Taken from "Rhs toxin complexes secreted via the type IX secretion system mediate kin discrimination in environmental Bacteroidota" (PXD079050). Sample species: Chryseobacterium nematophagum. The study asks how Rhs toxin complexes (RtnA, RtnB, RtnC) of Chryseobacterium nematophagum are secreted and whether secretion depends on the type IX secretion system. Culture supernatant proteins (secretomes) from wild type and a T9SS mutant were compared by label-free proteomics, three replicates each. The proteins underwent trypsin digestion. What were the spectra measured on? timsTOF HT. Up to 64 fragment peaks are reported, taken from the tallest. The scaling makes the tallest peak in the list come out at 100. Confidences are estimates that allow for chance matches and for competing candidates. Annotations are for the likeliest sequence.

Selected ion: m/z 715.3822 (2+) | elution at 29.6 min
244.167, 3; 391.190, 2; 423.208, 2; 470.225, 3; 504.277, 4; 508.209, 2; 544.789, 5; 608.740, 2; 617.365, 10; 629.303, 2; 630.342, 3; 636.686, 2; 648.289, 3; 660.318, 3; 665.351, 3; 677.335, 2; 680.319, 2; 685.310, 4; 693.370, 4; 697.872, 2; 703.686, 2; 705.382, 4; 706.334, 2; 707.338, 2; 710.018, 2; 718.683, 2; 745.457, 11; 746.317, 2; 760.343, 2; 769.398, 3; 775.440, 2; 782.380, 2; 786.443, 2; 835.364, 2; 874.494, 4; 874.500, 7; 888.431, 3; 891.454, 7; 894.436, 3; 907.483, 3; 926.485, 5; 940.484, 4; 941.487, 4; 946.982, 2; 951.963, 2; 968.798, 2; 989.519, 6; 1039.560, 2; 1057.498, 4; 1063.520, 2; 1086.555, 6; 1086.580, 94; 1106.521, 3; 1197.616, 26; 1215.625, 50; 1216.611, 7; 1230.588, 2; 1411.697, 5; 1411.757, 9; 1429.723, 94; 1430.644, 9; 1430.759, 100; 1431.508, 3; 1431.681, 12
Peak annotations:
- 391.19: y(3)
- 470.23: PDEK internal
- 504.28: y(4)
- 617.37: y(5)
- 685.31: b(6)
- 745.46: y(6)
- 874.50: y(7)
- 926.49: b(8)
- 989.52: y(8)
- 1039.56: b(9)
- 1086.58: y(9)
- 1197.62: y(10)-H2O
- 1215.63: y(10)
Top hit: TIEPDEKIITDR (0.99)
Modifications: none
Chemical formula: C61H104N16O23
Precursor mass error: +2.7 ppm
Intensity explained: 38%
Bonds covered: 8 of 11
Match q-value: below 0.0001
Species: Chryseobacterium nematophagum
Order not shown by the fragments: T1-I2, T10-R12